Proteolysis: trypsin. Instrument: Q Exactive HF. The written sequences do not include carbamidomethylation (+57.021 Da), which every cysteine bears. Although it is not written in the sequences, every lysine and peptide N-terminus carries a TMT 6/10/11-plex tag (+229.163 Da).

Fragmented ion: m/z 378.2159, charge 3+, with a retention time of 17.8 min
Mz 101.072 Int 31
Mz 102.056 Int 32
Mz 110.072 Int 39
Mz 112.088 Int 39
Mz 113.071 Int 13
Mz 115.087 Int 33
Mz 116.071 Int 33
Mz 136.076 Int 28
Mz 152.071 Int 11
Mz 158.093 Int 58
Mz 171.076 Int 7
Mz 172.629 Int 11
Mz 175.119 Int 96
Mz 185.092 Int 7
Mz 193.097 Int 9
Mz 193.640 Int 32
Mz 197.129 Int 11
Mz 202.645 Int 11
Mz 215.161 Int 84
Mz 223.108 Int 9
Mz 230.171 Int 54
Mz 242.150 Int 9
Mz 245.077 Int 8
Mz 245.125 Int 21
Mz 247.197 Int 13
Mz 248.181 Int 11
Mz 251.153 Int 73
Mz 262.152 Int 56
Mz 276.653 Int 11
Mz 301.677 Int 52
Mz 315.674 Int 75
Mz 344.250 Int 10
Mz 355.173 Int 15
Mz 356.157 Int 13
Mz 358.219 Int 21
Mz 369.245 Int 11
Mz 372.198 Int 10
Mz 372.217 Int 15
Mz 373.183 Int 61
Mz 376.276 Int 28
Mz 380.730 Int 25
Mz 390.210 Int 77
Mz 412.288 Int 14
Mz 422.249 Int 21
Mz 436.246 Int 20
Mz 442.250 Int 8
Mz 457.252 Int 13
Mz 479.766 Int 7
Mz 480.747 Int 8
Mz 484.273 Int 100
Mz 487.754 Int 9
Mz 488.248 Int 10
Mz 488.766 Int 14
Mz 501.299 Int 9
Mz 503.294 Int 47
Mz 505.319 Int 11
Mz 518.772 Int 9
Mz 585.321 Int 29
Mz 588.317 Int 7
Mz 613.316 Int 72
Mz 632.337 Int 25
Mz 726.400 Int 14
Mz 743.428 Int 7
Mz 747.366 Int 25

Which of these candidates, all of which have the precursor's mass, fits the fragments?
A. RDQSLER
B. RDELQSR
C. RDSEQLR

B = RDELQSR. Matching b and y ions: 7 for A, 14 for B and 7 for C.

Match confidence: 99%
Labelled peaks: y1 +R (175.119), y2 +S (262.152), y3 +Q (390.210), y4 +L (503.294), y5 +E (632.337), y6 +D (747.366), b1 2+ +R (193.640), b2 +D (501.299), b2 2+ (251.153), b3 2+ +E (315.674), b4 +L (743.428), b4 2+ (372.217), b5 2+ +Q (436.246), b6 2+ +S (479.766), y1-NH3 (158.093), y2-NH3 (245.125), y3-H2O (372.198), y3-NH3 (373.183), b2-NH3 (484.273), b2-H2O 2+ (242.150), b3-NH3 (613.316), b4-NH3 (726.400), internal DE (245.077), imm Q (101.072), imm E (102.056), imm R-NH3 (112.088), whole tag (230.171)